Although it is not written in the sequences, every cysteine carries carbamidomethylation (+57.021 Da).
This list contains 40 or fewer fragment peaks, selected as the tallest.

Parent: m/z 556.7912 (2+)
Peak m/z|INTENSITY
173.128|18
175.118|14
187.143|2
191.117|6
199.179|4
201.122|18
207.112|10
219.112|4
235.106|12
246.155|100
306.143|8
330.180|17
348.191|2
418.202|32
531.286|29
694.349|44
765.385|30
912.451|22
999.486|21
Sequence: ISFAYLGDAR
Reliability: very strong
Mods: none
Monoisotopic mass: 1111.5662 Da
Backbone bonds with an ion: 8 of 9
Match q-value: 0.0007
Measured neutral mass: 1111.568 Da
Peak annotations: a_2 at 173.128; y_1 at 175.118; internal-FA-CO at 191.117; b_2 at 201.122; internal-SF-CO at 207.112; internal-FA at 219.112; internal-SF at 235.106; y_2 at 246.155; internal-SFA at 306.143; b_3-H2O at 330.180; b_3 at 348.191; y_4 at 418.202; y_5 at 531.286; y_6 at 694.349; y_7 at 765.385; y_8 at 912.451; y_9 at 999.486

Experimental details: The sample: organism: Homo sapiens; material: dental calculus (archaeological); extract: SP3 protein extraction, trypsin digest. The digestion used trypsin. Acquisition was done on Q Exactive.